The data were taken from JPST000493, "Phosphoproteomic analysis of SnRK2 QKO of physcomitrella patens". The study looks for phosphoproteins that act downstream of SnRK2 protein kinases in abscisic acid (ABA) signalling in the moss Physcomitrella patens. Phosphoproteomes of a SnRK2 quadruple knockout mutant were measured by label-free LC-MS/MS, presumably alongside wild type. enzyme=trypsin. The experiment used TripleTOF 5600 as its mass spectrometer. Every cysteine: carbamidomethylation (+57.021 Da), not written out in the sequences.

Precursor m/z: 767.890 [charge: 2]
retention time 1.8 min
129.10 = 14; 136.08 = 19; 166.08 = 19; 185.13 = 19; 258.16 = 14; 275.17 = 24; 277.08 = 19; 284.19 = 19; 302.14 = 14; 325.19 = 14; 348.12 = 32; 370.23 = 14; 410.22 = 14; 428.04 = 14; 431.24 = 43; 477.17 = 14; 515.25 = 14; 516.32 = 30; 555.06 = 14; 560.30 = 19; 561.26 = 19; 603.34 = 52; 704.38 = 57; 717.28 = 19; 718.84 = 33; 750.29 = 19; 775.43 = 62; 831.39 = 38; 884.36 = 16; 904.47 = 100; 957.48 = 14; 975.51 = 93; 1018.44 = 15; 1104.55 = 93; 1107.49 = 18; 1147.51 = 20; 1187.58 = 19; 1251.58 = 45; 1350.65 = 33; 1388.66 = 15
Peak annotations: 275.17 is y2, 277.08 is internal-M[+15.9949]E, 348.12 is internal-M[+15.9949]EA, 431.24 is b4, 477.17 is internal-M[+15.9949]EAE, 516.32 is y4, 603.34 is y5, 704.38 is y6, 775.43 is y7, 831.39 is b8, 904.47 is y8, 957.48 is y9-H2O, 975.51 is y9, 1104.55 is y10, 1147.51 is b11, 1187.58 is y11-CH4SO, 1251.58 is y11, 1350.65 is y12, 1388.66 is b13
Leading candidate: ALVM[+15.9949]EAEATSQLQK
Confidence in the match: near certain, 99%
Mods: oxidation on M4 | Formula: C64H111N17O24S | Intensity explained: 69% | Cleavages seen: 12 of 13 | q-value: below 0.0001 | Neutral mass: 1533.765 Da